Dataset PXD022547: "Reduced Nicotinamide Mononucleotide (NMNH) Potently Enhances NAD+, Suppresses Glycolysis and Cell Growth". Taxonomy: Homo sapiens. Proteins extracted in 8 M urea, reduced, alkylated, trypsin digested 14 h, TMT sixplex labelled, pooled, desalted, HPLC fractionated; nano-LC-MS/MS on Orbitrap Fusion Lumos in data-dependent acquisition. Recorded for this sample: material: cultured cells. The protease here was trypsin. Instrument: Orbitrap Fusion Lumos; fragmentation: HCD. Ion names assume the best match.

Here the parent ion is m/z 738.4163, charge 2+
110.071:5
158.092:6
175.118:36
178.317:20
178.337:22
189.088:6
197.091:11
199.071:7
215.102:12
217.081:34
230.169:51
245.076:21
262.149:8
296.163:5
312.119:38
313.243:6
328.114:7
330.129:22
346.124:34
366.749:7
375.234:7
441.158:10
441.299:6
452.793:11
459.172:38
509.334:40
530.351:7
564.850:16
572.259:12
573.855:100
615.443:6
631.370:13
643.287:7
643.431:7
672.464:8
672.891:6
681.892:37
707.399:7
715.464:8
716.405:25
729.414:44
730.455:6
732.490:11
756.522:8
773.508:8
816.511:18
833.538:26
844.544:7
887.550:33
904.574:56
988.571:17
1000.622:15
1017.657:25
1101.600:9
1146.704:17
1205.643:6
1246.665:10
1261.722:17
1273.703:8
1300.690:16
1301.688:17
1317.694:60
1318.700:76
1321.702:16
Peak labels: 175.118 [y1 +R], 262.149 [y2 +S], 375.234 [y3 +L], 732.490 [y4 +K[TMT6plex]], 833.538 [y5 +T], 904.574 [y6 +A], 452.793 [y6++], 1017.657 [y7 +L], 509.334 [y7++], 1146.704 [y8 +E], 573.855 [y8++], 1261.722 [y9 +D], 631.370 [y9++], 681.892 [y10++ +T], 215.102 [b2 +[Acetyl]-AT], 330.129 [b3 +D], 459.172 [b4 +E], 572.259 [b5 +L], 643.287 [b6 +A], 1101.600 [b8 +TK[TMT6plex]], 158.092 [y1-NH3], 715.464 [y4-NH3], 816.511 [y5-NH3], 887.550 [y6-NH3], 1000.622 [y7-NH3], 564.850 [y8-H2O++], 672.891 [y10-H2O++], 197.091 [b2-H2O], 312.119 [b3-H2O], 441.158 [b4-H2O], 729.414 [precursor-H2O++], 189.088 [TD-CO internal], 199.071 [TD-H2O internal], 217.081 [TD internal], 245.076 [DE internal], 328.114 [TDE-H2O internal], 346.124 [TDE internal], 530.351 [ATK[TMT6plex] internal], 643.431 [LATK[TMT6plex] internal], 230.169 [intact tag]
Candidate peptides:
1. [Acetyl]-ATDELATK[TMT6plex]LSR 99%
PTMs: acetylation on the N-terminus and a TMT 6/10/11-plex tag on K8
Calculated mass: 1474.8194 Da
Share of listed intensity explained: 70%
Protein: EF-hand domain-containing protein D2 (EFHD2, Q96C19)
Residues: 2-12
Neutral mass: 1474.818 Da